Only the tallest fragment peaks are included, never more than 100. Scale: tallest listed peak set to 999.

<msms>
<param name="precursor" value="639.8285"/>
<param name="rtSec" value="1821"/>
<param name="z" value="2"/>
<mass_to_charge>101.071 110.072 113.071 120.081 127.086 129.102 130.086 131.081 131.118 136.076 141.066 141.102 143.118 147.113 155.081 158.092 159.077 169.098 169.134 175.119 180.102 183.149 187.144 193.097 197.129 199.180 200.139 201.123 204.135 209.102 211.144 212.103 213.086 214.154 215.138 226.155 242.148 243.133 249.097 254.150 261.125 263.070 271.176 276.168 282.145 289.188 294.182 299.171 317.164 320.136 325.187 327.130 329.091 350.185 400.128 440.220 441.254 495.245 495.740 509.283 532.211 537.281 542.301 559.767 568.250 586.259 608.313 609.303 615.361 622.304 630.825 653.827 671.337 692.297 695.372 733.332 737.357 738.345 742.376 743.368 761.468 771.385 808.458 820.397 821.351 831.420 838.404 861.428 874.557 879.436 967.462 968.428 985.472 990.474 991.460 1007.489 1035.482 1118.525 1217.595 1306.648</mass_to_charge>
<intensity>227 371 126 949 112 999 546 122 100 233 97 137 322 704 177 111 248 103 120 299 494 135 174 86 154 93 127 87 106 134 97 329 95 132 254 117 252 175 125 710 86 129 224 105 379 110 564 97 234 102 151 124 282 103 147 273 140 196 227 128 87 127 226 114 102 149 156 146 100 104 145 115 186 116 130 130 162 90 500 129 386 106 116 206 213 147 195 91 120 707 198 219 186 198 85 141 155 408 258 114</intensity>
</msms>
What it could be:
1) GTLQHAETFFK, probability 99%
PTMs: none
Molecular formula: C59H87N15O17
Calculated monoisotopic mass: 1277.6404 Da
Intensity explained: 54%
Cleavages seen: 9 of 10
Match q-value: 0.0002
Precursor neutral mass: 1277.642 Da
Fragment assignments:
- y1-H2O, 129.102
- imm. F, 120.081
- b3-H2O, 254.150
- y7, 879.436
- y1, 147.113
- y2, 294.182
- y1-NH3, 130.086
- y6, 742.376
- imm. H, 110.072
- y7(2+), 440.220
- int TL, 215.138
- int LQ, 242.148
- b2, 159.077
- y8-NH3(2+), 495.740
- imm. Q, 101.071
- y4, 542.301
- b9-NH3, 968.428
- b8-H2O, 820.397
- y8-NH3, 990.474
- b9-H2O, 967.462
- y8-H2O(2+), 495.245
- b8, 838.404
- b9, 985.472
- y5, 671.337
- int TL-CO, 187.144
- b7, 737.357
- b6, 608.313
- int TL-H2O, 197.129
- precursor-H2O(2+), 630.825
- y8, 1007.489
- y3, 441.254
- int HA, 209.102
- int LQ-CO, 214.154
- a5, 509.283
- b5, 537.281
- a2, 131.081
- y2-H2O, 276.168
- b2-H2O, 141.066
- y7-H2O, 861.428

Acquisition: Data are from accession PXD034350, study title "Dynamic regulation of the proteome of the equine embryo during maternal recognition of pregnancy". The sample was sourced from Equus caballus. Sample details: material: embryo (conceptus). Peptides were generated by digestion with trypsin. MS instrument: Q Exactive HF | fragmentation: HCD.